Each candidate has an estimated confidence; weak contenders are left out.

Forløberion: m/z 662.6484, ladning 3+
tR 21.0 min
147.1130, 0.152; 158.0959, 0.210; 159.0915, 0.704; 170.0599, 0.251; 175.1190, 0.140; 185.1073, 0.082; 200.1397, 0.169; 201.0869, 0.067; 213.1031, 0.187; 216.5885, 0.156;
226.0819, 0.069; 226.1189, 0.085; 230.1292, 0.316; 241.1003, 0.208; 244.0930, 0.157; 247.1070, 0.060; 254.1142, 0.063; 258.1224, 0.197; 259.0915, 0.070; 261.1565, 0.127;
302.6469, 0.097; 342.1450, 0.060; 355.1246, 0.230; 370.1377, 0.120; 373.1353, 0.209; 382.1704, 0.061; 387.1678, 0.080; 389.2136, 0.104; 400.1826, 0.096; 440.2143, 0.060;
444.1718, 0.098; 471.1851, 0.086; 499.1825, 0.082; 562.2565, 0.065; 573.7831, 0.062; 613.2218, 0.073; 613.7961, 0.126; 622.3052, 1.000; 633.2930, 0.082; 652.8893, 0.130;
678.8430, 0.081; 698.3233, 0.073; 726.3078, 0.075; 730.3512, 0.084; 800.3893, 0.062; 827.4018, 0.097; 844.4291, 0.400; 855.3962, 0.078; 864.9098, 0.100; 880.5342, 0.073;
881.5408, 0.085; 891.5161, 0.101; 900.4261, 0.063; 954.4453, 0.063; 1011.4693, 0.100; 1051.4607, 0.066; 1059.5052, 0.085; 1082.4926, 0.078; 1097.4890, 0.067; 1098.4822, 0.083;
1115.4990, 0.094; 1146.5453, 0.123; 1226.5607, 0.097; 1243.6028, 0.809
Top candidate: WAEENIPSSQPSRN(deam)GANK (good, 95%)
Molecular formula: C83H128N26O31 | Theoretical neutral mass: 1984.9239 Da | Error: -0.3 ppm | Backbone bonds with an ion: 11 of 17 | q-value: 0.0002 | Observed mass: 1984.923 Da | Order not shown by the fragments: E4-N5, S9-Q10, P11-N14, G15-A16
Interpreted peaks: y1 = 147.1130; Imm-W = 159.0915; internal AE = 201.0869; internal EN-H2O = 226.0819; internal QP = 226.1189; a2 = 230.1292; internal EN = 244.0930; b2 = 258.1224; internal EE = 259.0915; y2 = 261.1565; internal EEN-H2O = 355.1246; internal EEN = 373.1353; b3 = 387.1678; y4 = 389.2136; internal PSSQ = 400.1826; internal AEEN = 444.1718; y11++ = 573.7831; b5-NH3 = 613.2218; y12-NH3++ = 613.7961; y12++ = 622.3052; y13++ = 678.8430; b6-NH3 = 726.3078; y7-NH3 = 730.3512; y15++ = 800.3893; y8-NH3 = 827.4018; y8 = 844.4291; y16++ = 864.9098; y17++ = 900.4261; y10 = 1059.5052; y11 = 1146.5453; y12-NH3 = 1226.5607; y12 = 1243.6028

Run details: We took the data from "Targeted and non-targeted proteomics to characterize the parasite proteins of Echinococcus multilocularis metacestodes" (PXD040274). This sample is of Echinococcus multilocularis origin. Conditions of this sample: material: metacestode vesicle tissue; method: nanoLC C18, Q Exactive, data-dependent label-free. Protein cleavage by trypsin. Fragmentation used: HCD.